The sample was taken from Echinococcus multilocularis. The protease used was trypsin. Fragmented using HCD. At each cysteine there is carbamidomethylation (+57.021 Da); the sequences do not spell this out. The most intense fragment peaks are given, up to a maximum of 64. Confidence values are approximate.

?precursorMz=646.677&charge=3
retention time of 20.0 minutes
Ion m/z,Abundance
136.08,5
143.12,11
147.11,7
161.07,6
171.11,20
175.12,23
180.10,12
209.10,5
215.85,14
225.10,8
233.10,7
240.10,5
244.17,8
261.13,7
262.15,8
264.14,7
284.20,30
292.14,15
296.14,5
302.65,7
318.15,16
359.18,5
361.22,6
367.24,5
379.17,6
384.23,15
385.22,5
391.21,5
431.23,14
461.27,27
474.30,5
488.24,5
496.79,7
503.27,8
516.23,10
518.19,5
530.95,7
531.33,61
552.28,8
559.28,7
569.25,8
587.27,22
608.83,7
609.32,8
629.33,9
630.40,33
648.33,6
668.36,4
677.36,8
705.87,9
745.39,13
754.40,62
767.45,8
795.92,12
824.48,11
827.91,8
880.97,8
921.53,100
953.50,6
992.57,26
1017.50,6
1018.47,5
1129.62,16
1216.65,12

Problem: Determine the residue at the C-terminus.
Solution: Arginine, written R.

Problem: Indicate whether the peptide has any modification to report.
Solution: Yep: oxidation on M4.

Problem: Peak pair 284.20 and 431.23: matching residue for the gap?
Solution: Measured gap 147.03 versus residue mass 147.04: a match to methionine (M) with oxidation.

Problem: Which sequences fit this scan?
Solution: IGIM[Oxidation]PGHSHAPGHVGIVSR (confident, 99%)

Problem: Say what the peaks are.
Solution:
143.12 → a2+
171.11 → b2+
175.12 → y1+
209.10 → int HA
225.10 → int HS
261.13 → int IM[Oxidation]
262.15 → y2+
284.20 → b3+
292.14 → int PGH
296.14 → int SHA
318.15 → int GIM[Oxidation]
361.22 → y3+
367.24 → b4-CH4SO+
379.17 → int PGHS
384.23 → y7++
391.21 → int PGHV
431.23 → b4+
461.27 → y9++
474.30 → y4+
496.79 → y10++
516.23 → int PGHSH
531.33 → y5+
552.28 → y16+++
587.27 → int PGHSHA
608.83 → y12++
630.40 → y6+
668.36 → y13-H2O++
677.36 → y13++
705.87 → y14++
745.39 → y15-H2O++
754.40 → y15++
767.45 → y7+
795.92 → y16-CH4SO++
824.48 → y8+
827.91 → y16++
921.53 → y9+
992.57 → y10+
1017.50 → b10+
1129.62 → y11+
1216.65 → y12+